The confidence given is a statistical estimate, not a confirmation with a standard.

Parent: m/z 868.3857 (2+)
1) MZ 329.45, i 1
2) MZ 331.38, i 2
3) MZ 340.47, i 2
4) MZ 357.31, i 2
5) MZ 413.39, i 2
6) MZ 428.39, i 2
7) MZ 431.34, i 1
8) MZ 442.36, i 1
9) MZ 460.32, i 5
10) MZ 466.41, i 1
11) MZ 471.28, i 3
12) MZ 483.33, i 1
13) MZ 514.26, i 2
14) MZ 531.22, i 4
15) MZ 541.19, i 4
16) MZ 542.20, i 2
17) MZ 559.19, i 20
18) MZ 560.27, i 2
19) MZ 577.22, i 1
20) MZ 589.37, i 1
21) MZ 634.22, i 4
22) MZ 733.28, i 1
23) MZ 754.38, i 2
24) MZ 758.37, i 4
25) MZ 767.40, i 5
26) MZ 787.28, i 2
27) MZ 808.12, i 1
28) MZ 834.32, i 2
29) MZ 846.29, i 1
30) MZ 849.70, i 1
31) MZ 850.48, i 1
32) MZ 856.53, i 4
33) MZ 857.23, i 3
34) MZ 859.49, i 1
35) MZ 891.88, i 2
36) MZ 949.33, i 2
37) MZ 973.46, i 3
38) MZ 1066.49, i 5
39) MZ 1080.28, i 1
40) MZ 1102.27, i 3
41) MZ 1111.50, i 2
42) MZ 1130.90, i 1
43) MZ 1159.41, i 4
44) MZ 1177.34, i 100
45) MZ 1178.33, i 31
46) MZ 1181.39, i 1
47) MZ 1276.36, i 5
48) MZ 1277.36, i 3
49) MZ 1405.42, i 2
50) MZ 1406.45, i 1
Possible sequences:
  MAQEVPMDTVGDEWK 0.99
Modifications: none | Calculated mass: 1734.7593 Da | Precursor mass error: -1.4 ppm | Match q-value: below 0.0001 | Source protein: 40S ribosomal protein S6 (BEMITA_LOCUS8222, A0A9P0ADH4) | Observed mass: 1734.757 Da
Annotation:
634.22 y5
834.32 y7
949.33 y8
1177.34 y10
1276.36 y11
1405.42 y12
767.40 y13^2
460.32 b4
559.19 b5
1102.27 b10
758.37 y13-H2O^2
541.19 b5-H2O
531.22 a5
560.27 b5 iso1
1178.33 y10 iso1
1277.36 y11 iso1
1406.45 y12 iso1

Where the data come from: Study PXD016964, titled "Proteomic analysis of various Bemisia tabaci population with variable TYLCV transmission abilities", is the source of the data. The origin of the sample is Bemisia tabaci. The sample: material: whole adult insects; medium: cotton seedlings. Protein cleavage by trypsin. Acquired on LTQ Orbitrap Velos. The fragment scans are low resolution (about ±0.5 m/z).